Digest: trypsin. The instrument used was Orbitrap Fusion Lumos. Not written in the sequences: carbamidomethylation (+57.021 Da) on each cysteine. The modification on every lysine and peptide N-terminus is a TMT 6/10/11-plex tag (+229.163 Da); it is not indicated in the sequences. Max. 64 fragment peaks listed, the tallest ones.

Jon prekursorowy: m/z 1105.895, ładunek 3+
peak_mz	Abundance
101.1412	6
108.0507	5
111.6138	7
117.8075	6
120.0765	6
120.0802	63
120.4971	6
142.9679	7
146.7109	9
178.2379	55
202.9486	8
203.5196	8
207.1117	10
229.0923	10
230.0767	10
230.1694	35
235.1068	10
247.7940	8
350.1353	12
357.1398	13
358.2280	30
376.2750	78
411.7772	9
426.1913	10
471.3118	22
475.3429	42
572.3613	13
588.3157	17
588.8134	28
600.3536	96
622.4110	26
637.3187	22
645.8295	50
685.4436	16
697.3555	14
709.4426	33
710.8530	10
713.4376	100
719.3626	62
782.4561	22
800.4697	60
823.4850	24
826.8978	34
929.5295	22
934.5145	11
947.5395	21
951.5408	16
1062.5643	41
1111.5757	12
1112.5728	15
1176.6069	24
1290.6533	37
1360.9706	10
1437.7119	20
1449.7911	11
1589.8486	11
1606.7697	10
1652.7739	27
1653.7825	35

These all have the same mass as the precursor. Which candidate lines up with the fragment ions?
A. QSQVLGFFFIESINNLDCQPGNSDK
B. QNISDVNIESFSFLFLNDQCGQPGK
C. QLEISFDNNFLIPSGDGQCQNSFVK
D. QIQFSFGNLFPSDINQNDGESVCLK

Answer: C, QLEISFDNNFLIPSGDGQCQNSFVK. Matched b and y ions per candidate: 2 for A, 2 for B, 19 for C and 3 for D.

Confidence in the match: high, 99%
Annotation: 120.0802 is imm(F), 207.1117 is int SF-CO, 229.0923 is int NN, 230.0767 is int DN, 230.1694 is intact tag, 235.1068 is int SF, 350.1353 is int SFD, 357.1398 is int PSGD, 358.2280 is b1+, 376.2750 is y1+, 471.3118 is b2+, 475.3429 is y2+, 572.3613 is a3+, 600.3536 is b3+, 622.4110 is y3+, 685.4436 is a4+, 709.4426 is y4+, 713.4376 is b4+, 782.4561 is b5-H2O+, 800.4697 is b5+, 823.4850 is y5+, 826.8978 is y13++, 929.5295 is b6-H2O+, 934.5145 is y6-NH3+, 947.5395 is b6+, 951.5408 is y6+, 1062.5643 is b7+, 1111.5757 is y7+, 1112.5728 is y7+ 13C, 1176.6069 is b8+, 1290.6533 is b9+, 1437.7119 is b10+, 1652.7739 is y13+, 1653.7825 is y13+ 13C